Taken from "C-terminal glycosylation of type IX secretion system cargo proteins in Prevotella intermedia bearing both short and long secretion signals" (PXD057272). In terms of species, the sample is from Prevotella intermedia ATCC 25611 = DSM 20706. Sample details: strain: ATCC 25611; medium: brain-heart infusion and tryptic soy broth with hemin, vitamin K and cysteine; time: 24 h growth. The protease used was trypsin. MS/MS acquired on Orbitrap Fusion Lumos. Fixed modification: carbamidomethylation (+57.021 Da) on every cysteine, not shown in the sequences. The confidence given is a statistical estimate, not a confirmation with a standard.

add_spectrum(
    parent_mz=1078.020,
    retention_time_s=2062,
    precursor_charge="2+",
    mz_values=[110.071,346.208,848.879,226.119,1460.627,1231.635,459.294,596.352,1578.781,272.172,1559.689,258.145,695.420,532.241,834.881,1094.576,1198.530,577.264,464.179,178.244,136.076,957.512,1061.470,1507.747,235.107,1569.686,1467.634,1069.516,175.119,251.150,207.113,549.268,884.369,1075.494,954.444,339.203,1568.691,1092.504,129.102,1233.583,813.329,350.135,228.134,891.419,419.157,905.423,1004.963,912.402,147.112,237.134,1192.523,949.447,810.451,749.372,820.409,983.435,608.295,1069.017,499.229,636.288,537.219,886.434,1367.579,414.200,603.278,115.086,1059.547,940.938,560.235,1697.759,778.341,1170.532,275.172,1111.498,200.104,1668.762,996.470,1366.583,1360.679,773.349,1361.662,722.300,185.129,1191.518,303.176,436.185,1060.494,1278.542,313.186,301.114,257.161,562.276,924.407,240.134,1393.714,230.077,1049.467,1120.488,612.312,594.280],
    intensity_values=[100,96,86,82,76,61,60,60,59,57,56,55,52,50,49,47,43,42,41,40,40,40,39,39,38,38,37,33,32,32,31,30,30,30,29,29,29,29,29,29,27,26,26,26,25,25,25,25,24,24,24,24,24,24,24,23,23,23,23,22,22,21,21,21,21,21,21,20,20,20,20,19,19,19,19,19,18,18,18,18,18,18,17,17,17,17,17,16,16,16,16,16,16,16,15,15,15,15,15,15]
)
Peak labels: 147.112 -> y1, 275.172 -> y2, 346.208 -> y3, 459.294 -> y4, 596.352 -> y5, 695.420 -> y6, 810.451 -> y7, 957.512 -> y8, 1094.576 -> y9, 1231.635 -> y10, 1360.679 -> y11, 1507.747 -> y12, 1578.781 -> y13, 235.107 -> b2, 350.135 -> b3, 464.179 -> b4, 577.264 -> b5, 924.407 -> b8, 1061.470 -> b9, 1198.530 -> b10, 1460.627 -> b12, 1559.689 -> b13, 848.879 -> b14(2+), 905.423 -> b15(2+), 940.938 -> b16(2+), 1004.963 -> b17(2+), 129.102 -> y1-18, 257.161 -> y2-18, 258.145 -> y2-17, 560.235 -> b5-17, 778.341 -> b7-17, 722.300 -> b12-17(2+), 207.113 -> a2, 436.185 -> a4, 549.268 -> a5, 1170.532 -> a10, 1069.017 -> p-18(2+), 1069.516 -> p-17(2+), 185.129 -> int LA, 200.104 -> int AQ, 228.134 -> int NL, 230.077 -> int DN, 237.134 -> int VH, 251.150 -> int HL, 301.114 -> int ADN, 313.186 -> int LAQ, 414.200 -> int ADNL, 499.229 -> int HFDV, 537.219 -> int HHFD, 110.071 -> immonium H, 136.076 -> immonium Y
Sequences that fit:
* YADNLAFEHHFDVHLAQK: 0.99
Modifications: none
Formula: C99H139N27O28
Calculated mass: 2154.0283 Da
Backbone bonds with an ion: 16 of 17
Order not fixed by the main ion series: Y1-A2